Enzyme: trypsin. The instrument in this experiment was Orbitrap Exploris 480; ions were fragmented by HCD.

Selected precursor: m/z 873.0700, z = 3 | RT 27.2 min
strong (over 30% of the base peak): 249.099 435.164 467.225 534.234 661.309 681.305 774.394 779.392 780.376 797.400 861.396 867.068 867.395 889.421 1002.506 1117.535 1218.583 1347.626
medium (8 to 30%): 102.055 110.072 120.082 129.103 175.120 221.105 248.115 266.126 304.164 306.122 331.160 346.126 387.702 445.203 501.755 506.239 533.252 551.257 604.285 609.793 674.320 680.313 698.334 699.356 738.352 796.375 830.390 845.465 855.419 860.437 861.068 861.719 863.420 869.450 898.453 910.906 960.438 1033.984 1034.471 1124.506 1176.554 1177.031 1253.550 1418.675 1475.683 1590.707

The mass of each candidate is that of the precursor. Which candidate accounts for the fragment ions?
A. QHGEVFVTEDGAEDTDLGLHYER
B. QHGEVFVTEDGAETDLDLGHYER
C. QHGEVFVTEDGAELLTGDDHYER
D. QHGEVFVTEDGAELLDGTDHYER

Option B. How many b and y ions does each candidate match? 25 for A, 30 for B, 21 for C and 21 for D.

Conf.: 99%
Annotated peaks: 175.120 y1, 304.164 y2, 467.225 y3, 604.285 y4, 661.309 y5, 331.160 y5 2+, 774.394 y6, 387.702 y6 2+, 889.421 y7, 445.203 y7 2+, 1002.506 y8, 501.755 y8 2+, 1117.535 y9, 1218.583 y10, 609.793 y10 2+, 1347.626 y11, 674.320 y11 2+, 1418.675 y12, 1475.683 y13, 738.352 y13 2+, 1590.707 y14, 910.906 y16 2+, 960.438 y17 2+, 1033.984 y18 2+, 1176.554 y21 2+, 266.126 b2, 551.257 b5, 698.334 b6, 797.400 b7, 898.453 b8, 248.115 b2-H2O, 249.099 b2-NH3, 306.122 b3-NH3, 435.164 b4-NH3, 533.252 b5-H2O, 534.234 b5-NH3, 680.313 b6-H2O, 681.305 b6-NH3, 779.392 b7-H2O, 780.376 b7-NH3, 1124.506 b10-H2O, 1253.550 b12-NH3, 867.068 prec-H2O 3+, 867.395 prec-NH3 3+, 346.126 internal TED, 102.055 imm E, 110.072 imm H, 120.082 imm F